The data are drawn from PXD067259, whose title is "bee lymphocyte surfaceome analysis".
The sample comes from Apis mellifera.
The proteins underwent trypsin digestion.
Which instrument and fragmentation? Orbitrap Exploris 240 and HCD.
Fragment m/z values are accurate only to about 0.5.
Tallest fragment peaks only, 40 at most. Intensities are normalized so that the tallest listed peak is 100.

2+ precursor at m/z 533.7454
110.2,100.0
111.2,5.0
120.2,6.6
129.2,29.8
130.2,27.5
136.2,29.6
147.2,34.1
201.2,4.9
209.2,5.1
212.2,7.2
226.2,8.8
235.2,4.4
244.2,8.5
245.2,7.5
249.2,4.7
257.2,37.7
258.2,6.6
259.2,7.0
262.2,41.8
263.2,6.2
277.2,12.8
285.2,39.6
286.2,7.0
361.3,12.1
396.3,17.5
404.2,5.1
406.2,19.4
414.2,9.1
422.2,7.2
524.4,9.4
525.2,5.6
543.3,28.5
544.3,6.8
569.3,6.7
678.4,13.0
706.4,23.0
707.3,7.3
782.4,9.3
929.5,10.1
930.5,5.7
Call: HFEEYVDK
Reliability: 99%
Runners-up: none
Mods: none; Theoretical neutral mass: 1065.4767 Da; Precursor mass error: -0.4 ppm; Bond coverage: 7 of 7; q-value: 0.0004; Source protein: Protein disulfide-isomerase (LOC551435, A0A7M7SQD3); Position in protein: 265-272; Neutral mass: 1065.476 Da; Peptide ends: one end was not made by the enzyme
Fragment assignments: 262.2 (y2), 285.2 (b2), 257.2 (a2), 147.2 (y1), 129.2 (y1-18), 136.2 (imm Y), 543.3 (b4), 706.4 (b5), 396.3 (b3-18), 678.4 (a5), 361.3 (y3), 929.5 (y7), 524.4 (y4), 782.4 (y6), 414.2 (b3), 244.2 (y2-18), 707.3 (b5 M+1), 544.3 (b4 M+1), 120.2 (imm F), 930.5 (y7 M+1)